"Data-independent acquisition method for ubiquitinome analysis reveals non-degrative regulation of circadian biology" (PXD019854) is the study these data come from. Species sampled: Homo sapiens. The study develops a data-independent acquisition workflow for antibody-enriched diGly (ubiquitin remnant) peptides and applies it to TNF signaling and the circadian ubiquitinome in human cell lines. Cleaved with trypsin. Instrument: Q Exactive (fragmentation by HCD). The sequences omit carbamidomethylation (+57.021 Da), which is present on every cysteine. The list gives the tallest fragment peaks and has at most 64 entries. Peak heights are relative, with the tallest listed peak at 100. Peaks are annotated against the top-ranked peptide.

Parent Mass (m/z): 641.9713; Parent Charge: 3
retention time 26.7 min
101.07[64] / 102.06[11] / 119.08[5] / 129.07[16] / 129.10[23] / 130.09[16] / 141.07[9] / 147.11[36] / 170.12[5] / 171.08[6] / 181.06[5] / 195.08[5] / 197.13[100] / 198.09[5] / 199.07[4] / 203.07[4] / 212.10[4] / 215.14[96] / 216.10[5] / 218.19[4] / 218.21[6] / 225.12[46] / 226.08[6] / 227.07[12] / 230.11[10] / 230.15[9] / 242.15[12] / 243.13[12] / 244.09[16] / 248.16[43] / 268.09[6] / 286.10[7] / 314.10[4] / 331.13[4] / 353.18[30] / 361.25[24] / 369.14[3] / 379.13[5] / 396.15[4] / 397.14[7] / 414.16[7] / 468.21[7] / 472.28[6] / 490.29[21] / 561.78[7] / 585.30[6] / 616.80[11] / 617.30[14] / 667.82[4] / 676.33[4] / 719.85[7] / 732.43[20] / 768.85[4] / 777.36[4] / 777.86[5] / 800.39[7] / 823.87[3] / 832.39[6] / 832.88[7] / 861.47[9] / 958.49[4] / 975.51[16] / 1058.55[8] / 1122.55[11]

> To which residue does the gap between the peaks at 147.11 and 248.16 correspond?
Gap of 101.05 observed, consistent with residue mass 101.05 for threonine (T).

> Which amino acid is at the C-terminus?
It is lysine (K).

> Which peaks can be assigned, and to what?
147.11 y1, 248.16 y2, 361.25 y3, 490.29 y4, 732.43 y5, 861.47 y6, 975.51 y7, 1122.55 y8, 561.78 y8++, 676.33 y10++, 719.85 y11++, 777.36 y12++, 243.13 b2, 129.10 y1-H2O, 130.09 y1-NH3, 230.15 y2-H2O, 472.28 y4-H2O, 958.49 y7-NH3, 1058.55 y8-CH4SO, 616.80 y9-H2O++, 617.30 y9-NH3++, 667.82 y10-NH3++, 768.85 y12-NH3++, 832.39 y13-H2O++, 832.88 y13-NH3++, 225.12 b2-H2O, 353.18 b3-H2O, 468.21 b4-H2O, 102.06 a1, 215.14 a2, 203.07 DS internal, 212.10 TQ-H2O internal, 216.10 QD-CO internal, 230.11 TQ internal, 242.15 LQ internal, 244.09 QD internal, 331.13 QDS internal, 101.07 Imm-Q, 777.86 y12++ 13C

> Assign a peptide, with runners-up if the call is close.
ELQDSTQM(ox)NEK(gg)ELTK, very high

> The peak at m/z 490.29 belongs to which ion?
Assignment for m/z 490.29: y4, i.e. the last 4 residues (ELTK), charge 1+.

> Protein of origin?
Cullin-2 (CUL2, Q13617), residues 598 to 612.

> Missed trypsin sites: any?
No.

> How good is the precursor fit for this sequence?
By calculation the m/z is 641.9703, which means an error of +1.5 ppm.